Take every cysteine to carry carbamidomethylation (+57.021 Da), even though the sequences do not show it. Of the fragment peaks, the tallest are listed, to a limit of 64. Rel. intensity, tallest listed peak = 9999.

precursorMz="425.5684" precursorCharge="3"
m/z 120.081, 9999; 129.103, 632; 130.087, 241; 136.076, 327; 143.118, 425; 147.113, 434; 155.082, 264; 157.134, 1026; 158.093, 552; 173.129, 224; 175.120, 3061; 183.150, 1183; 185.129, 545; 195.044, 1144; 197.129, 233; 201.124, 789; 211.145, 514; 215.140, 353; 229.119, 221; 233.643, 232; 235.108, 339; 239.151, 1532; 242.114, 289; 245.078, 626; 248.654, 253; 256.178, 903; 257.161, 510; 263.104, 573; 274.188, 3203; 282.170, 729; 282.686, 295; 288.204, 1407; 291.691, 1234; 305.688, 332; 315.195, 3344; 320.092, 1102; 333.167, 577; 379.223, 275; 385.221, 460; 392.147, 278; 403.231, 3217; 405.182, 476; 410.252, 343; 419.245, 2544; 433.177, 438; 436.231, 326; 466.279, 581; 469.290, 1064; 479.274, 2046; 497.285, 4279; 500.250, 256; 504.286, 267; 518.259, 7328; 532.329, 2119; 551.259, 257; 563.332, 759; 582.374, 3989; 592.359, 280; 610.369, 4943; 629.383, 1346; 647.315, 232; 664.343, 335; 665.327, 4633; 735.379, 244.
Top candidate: VRPGSLFDEVR
Probability: 0.99
Next best: none
Calculated monoisotopic mass: 1273.6779 Da | Share of listed intensity explained: 69% | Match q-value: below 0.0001 | Protein: NK-tumor recognition protein (NKTR, P30414) | Neutral mass: 1273.683 Da | Stretches of unproven order: V1-R2, P3-G4
Marked peaks: 120.081 imm(F), 155.082 int. PG, 158.093 y(1)-NH3, 173.129 int. SL-CO, 175.120 y(1), 201.124 int. SL, 229.119 int. EV, 235.108 int. FD-CO, 239.151 b(2)-NH3, 242.114 int. PGS, 245.078 int. DE, 256.178 b(2), 257.161 y(2)-NH3, 263.104 int. FD, 274.188 y(2), 305.688 b(6)²⁺, 333.167 y(5)²⁺, 379.223 b(7)²⁺, 385.221 y(3)-H2O, 392.147 int. FDE, 403.231 y(3), 410.252 b(4), 469.290 a(5), 479.274 b(5)-H2O, 497.285 b(5), 500.250 y(4)-H2O, 518.259 y(4), 582.374 a(6), 592.359 b(6)-H2O, 610.369 b(6), 647.315 y(5)-H2O, 665.327 y(5)

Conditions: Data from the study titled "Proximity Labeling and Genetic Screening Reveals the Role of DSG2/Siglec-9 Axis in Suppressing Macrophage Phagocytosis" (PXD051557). The sample is from Homo sapiens. The sample was digested using trypsin. Instrument used: Q Exactive. Fragmentation used: HCD.